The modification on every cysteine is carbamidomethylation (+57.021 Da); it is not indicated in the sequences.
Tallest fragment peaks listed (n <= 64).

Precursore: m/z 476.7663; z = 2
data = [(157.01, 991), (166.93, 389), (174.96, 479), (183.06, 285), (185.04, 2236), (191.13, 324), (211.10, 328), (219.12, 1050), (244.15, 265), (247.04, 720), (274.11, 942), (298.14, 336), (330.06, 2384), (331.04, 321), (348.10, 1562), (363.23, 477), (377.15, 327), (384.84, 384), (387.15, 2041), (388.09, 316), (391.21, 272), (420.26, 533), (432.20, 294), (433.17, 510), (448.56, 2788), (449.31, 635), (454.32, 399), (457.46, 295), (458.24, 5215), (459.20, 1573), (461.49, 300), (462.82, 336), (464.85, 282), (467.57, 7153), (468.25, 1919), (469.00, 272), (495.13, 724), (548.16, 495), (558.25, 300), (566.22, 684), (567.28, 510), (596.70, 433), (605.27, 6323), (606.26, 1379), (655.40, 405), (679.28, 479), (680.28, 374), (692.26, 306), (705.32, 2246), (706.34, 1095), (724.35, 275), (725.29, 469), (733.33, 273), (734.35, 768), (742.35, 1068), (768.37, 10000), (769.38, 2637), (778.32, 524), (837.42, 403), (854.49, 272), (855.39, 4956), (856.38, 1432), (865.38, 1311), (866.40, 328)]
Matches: {"PSYFAIVR": "secure, 99%"}
Modified residues: none
Monoisotopic mass: 951.5178 Da
Precursor error: +0.3 ppm
Matched intensity: 70%
Bonds covered: 7 of 7
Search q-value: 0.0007
Termini: one end was not made by the enzyme
Fragment ions: {"y6": 768.37, "p-H2O^2": 467.57, "y5": 605.27, "y4": 458.24, "y7": 855.39, "y6 iso1": 769.38, "b3-H2O": 330.06, "b2": 185.04, "y3": 387.15, "y4 iso1": 459.20, "b3": 348.10, "y7 iso1": 856.38, "y5 iso1": 606.26, "a2 or y1-H2O": 157.01, "y2": 274.11, "b4": 495.13, "b5": 566.22, "b7": 778.32, "b5-H2O": 548.16, "b6": 679.28, "y1": 174.96, "y7-H2O": 837.42, "b2-H2O": 166.93, "y3 iso1": 388.09}

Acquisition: Recorded for this sample: run type: standard; material: synthetic tryptic peptide pool. Spectra were recorded on Orbitrap Fusion ETD using CID fragmentation. The fragment scans are low resolution (about ±0.5 m/z). Source: synthetic peptides.